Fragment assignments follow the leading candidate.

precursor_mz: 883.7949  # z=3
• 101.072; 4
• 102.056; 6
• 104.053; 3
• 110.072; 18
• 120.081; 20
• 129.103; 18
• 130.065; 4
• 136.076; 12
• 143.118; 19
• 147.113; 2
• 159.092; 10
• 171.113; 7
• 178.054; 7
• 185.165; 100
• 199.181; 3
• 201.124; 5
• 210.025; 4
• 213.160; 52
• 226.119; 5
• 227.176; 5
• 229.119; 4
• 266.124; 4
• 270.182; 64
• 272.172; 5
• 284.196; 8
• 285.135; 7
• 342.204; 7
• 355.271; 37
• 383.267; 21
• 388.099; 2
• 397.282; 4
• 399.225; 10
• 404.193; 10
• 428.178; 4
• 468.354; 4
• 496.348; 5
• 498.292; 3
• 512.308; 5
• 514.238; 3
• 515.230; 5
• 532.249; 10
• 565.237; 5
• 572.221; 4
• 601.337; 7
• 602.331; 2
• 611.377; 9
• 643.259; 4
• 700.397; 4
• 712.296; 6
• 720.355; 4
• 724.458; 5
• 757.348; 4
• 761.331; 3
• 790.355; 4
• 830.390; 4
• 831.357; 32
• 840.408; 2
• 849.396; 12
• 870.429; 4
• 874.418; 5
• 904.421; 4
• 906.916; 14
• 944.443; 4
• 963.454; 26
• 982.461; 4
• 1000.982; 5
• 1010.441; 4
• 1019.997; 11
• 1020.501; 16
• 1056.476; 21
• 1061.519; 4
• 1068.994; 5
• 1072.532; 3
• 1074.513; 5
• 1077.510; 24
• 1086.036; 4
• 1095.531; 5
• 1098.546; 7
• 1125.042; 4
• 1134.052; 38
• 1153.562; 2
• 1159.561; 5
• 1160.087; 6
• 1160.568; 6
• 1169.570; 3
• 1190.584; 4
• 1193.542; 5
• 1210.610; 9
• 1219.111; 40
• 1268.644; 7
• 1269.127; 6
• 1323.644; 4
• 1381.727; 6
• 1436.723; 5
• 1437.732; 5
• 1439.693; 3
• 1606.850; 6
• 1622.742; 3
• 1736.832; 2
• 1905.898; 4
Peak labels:
- y3, 404.19
- y4, 532.25
- y7, 831.36
- y9, 1056.48
- y10, 1169.57
- y12, 1439.69
- y12++, 720.36
- y14++, 849.40
- y15++, 906.92
- y16++, 963.45
- y17++, 1020.00
- y18++, 1077.51
- y19++, 1134.05
- y20++, 1190.58
- y21++, 1219.11
- y22++, 1268.64
- b2, 213.16
- b3, 270.18
- b4, 383.27
- b5, 496.35
- b6, 611.38
- b7, 724.46
- y1-H2O, 102.06
- y4-H2O, 514.24
- y4-NH3, 515.23
- y14-H2O++, 840.41
- y18-NH3++, 1068.99
- y19-H2O++, 1125.04
- y21-NH3++, 1210.61
- a2, 185.17
- a4, 355.27
- a5, 468.35
- int(GI-CO), 143.12
- int(GI), 171.11
- int(IL-CO), 199.18
- int(LD-CO), 201.12
- int(PQ), 226.12
- int(IL), 227.18
- int(LD), 229.12
- int(QH), 266.12
- int(GIL), 284.20
- int(HF), 285.14
- int(ILD), 342.20
- int(GILD), 399.23
- int(QPSD), 428.18
- int(PSDQH), 565.24
- imm Q, 101.07
- imm H, 110.07
- imm F, 120.08
- y17++ 13C, 1020.50
Peptide call: LVGILDILDEENRLPQPSDQHFT 0.99
Formula: C117H185N31O39 | Intensity explained: 75% | Backbone bonds with an ion: 15 of 22 | Protein: Unconventional myosin-VI (MYO6, Q9UM54) | Measured neutral mass: 2648.363 Da | Residues the ladder does not order: N12-R13, P15-Q16, P17-D19, H21-T23

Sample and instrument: organism=Homo sapiens. Conditions of this sample: strain: HUVEC; material: endothelial cell lysate immunoprecipitate; treatment: VEGF; time: 60 min; extract: control IP (mouse IgG); method: nanoLC-MS/MS Q Exactive, label-free DDA. Precursors were fragmented using HCD.